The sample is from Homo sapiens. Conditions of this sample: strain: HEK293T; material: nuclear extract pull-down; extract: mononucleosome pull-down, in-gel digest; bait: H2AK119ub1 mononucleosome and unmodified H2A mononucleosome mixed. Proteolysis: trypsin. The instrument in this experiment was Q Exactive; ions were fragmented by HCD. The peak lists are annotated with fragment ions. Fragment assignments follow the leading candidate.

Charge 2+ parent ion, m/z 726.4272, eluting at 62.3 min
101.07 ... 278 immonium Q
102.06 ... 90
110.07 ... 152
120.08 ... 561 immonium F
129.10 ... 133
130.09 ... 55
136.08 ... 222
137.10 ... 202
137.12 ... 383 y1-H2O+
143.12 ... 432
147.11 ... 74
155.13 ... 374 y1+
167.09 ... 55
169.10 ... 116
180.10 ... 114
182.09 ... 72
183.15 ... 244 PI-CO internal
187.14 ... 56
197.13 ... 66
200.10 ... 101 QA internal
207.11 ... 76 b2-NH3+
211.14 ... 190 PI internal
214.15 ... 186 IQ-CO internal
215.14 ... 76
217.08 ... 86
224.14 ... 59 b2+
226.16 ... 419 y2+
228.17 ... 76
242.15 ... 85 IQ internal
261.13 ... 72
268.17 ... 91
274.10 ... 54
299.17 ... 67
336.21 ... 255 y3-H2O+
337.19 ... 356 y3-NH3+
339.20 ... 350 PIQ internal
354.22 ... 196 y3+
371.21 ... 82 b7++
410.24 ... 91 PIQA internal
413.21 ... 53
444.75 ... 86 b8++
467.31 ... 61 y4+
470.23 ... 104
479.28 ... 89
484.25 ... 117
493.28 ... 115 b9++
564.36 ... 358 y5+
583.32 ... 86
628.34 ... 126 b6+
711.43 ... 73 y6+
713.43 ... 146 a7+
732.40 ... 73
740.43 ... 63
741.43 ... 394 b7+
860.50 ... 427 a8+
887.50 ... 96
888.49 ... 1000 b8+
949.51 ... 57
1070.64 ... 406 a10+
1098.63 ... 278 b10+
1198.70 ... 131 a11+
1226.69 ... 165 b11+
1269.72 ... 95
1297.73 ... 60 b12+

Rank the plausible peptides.
GR(+10)GVTFLFPIQAK(+8) (prob. 99%)

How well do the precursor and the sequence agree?
-1.2 ppm, based on a calculated m/z of 726.4280.